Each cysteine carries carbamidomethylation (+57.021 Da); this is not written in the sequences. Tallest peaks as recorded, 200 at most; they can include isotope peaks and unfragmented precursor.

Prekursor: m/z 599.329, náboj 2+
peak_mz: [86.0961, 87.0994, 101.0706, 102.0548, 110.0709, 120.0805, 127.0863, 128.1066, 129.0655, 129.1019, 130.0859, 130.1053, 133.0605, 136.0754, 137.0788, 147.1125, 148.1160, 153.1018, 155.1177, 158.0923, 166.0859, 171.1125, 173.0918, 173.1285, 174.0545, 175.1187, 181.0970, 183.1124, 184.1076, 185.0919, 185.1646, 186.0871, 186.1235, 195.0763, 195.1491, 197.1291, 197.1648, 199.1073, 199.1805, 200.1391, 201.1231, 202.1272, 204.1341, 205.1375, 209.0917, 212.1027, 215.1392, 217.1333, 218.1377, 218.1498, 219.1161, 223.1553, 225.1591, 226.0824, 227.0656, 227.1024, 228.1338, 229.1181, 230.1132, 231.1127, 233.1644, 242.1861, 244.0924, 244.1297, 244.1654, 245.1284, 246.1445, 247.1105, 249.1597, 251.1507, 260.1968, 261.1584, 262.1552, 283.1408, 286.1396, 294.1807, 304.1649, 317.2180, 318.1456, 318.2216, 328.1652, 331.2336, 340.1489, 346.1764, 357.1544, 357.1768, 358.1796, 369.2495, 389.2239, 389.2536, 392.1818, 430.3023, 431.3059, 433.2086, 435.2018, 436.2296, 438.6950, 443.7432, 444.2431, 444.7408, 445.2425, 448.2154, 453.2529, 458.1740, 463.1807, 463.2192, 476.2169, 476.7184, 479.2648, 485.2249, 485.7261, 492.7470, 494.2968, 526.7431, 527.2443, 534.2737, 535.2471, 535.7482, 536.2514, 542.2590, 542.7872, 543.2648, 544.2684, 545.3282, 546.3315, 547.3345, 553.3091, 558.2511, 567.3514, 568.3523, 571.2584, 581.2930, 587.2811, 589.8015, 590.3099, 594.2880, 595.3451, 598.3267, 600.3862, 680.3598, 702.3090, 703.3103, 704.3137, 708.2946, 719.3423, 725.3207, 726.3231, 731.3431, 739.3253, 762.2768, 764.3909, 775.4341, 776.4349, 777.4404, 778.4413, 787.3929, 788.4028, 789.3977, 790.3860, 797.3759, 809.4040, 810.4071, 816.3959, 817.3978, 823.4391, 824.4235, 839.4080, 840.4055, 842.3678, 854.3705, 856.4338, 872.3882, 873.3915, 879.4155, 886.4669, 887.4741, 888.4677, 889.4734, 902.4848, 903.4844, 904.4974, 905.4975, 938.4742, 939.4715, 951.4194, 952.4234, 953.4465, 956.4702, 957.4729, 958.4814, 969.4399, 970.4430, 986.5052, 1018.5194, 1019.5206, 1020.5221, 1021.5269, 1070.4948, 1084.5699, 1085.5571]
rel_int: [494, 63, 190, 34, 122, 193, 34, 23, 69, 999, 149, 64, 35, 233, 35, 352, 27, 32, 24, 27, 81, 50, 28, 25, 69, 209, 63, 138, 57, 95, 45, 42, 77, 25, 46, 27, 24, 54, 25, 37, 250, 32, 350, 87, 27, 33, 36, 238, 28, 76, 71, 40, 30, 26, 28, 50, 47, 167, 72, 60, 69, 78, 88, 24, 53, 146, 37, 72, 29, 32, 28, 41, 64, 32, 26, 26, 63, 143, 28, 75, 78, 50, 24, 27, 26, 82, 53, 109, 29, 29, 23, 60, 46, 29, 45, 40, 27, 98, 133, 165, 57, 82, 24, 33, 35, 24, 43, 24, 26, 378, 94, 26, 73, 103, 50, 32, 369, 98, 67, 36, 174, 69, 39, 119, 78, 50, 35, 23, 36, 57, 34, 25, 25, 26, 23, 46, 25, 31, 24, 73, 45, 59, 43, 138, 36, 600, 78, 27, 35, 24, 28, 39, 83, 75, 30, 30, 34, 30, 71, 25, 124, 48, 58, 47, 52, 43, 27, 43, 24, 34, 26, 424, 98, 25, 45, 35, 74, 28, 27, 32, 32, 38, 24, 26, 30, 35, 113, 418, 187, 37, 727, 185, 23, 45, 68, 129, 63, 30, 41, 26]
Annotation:
imm. L/I: 86.0961
imm. L/I M+1: 87.0994
imm. E: 102.0548
imm. F: 120.0805
y1-H2O: 129.1019
y1-NH3: 130.0859
y1-H2O M+1: 130.1053
imm. Y: 136.0754
imm. Y M+1: 137.0788
y1: 147.1125
y1 M+1: 148.1160
y2-H2O: 200.1391
y2-NH3: 201.1231
y2-NH3 M+1: 202.1272
y2: 218.1498
b2-NH3: 225.1591
b2: 242.1861
y3: 331.2336
b3: 389.2536
internal DYL: 392.1818
internal FEAD: 463.1807
internal ADYL: 463.2192
y4: 494.2968
y9-NH3^2: 534.2737
y9^2: 542.7872
y6: 680.3598
y7: 809.4040
y7 M+1: 810.4071
y8: 956.4702
y8 M+1: 957.4729
y8 M+2: 958.4814
y9: 1084.5699
Peptide call: IKFEADYLAK
ID confidence: 0.99
Could also be: none found
Mods: none
Elemental formula: C57H88N12O16
Calculated mass: 1196.6441 Da
Matched intensity: 28%
Measured neutral mass: 1196.643 Da
Probably co-isolated: M[Oxidation]VYAAPDFGGR, charge 2, m/z 600.28; its peaks: y1 175.1187, b2 247.1105, y4 436.2296, y7 719.3423, y8 790.3860, y9 953.4465

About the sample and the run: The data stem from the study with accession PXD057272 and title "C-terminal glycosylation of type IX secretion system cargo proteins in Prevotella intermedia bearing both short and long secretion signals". Sample: Prevotella intermedia ATCC 25611 = DSM 20706. Experimental condition: strain: ATCC 25611; medium: brain-heart infusion and tryptic soy broth with hemin, vitamin K and cysteine; time: 24 h growth. Proteolytic enzyme: trypsin. MS/MS acquired on Orbitrap Fusion Lumos.